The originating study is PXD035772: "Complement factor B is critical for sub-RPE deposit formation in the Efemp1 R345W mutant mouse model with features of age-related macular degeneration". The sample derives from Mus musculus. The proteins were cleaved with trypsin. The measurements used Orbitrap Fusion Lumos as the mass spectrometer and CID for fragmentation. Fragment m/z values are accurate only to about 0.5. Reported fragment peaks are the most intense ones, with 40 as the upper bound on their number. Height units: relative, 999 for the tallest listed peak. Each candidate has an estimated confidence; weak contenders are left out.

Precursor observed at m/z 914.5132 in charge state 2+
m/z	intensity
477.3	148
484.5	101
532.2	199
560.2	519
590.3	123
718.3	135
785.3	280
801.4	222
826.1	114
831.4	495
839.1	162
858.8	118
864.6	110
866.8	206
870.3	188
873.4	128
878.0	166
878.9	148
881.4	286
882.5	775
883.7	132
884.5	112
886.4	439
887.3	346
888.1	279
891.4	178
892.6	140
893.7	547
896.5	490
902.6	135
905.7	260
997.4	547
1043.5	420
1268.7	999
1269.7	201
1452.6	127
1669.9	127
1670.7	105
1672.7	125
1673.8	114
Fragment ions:
477.3,y2 +TK(tmt)
590.3,y3 +L
718.3,y4 +Q
831.4,y5 +L
1043.5,y7 +PD
1268.7,y9 +PQ
560.2,b4
785.3,b6 +PQ
882.5,b7 +P
997.4,b8 +D
1452.6,b12
532.2,a4
905.7,precursor-H2O++
883.7,b7 M+1
1269.7,y9 M+1
Top candidate: (tmt)-GSGEPQPDLQLTK(tmt)
How sure: very high
Could also be: none close
Modified residues: a TMT 6/10/11-plex tag on the N-terminus and a TMT 6/10/11-plex tag on K13
Calculated mass: 1827.0144 Da
Cleavages seen: 8 of 12
From protein: BRD4-interacting chromatin-remodeling complex-associated protein-like (Bicral, Q8CHH5)
Residues: 989-1001
Organism: Mus musculus